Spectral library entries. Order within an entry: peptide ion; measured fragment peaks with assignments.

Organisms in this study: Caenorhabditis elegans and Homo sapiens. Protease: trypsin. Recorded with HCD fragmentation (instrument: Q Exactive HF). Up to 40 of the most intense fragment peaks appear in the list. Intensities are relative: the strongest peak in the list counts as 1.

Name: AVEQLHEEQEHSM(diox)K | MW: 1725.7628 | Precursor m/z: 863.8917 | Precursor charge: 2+
(129.1023 0.54) [y1-H2O]
(130.0871 0.20) [y1-NH3]
(143.1180 0.37) [a2]
(147.1132 0.74) [y1]
(171.1126 0.73) [b2]
(175.1195 0.32)
(201.1230 0.25)
(210.0627 0.39)
(240.0987 0.28) [internal EQ-H2O]
(244.0945 0.29)
(258.1088 0.45) [internal EQ]
(261.1560 0.24)
(300.1573 0.24) [b3]
(310.1431 0.27) [y2]
(359.1954 0.29)
(397.1760 0.66) [y3]
(428.2162 0.38) [b4]
(516.2216 0.22) [y4-H2O]
(518.1390 0.28)
(534.2383 0.54) [y4]
(587.1620 0.42)
(663.2843 0.20) [y5]
(705.7997 0.29) [y11-NH3^2]
(765.3749 0.25)
(769.8384 0.34) [y12-H2O^2]
(774.3763 0.22)
(778.8345 0.41) [y12^2]
(799.4304 0.23)
(802.4012 0.24)
(819.3858 0.24)
(828.3857 0.25) [y13^2]
(829.3890 0.33)
(845.4222 0.73)
(846.3967 0.67)
(854.8878 0.33) [p-H2O^2]
(920.3846 0.38) [y7]
(1049.4271 0.56) [y8]
(1168.4708 0.20) [y9-H2O]
(1186.4852 1.00) [y9]
(1299.5698 0.32) [y10]
$$$$
Certainty: 0.90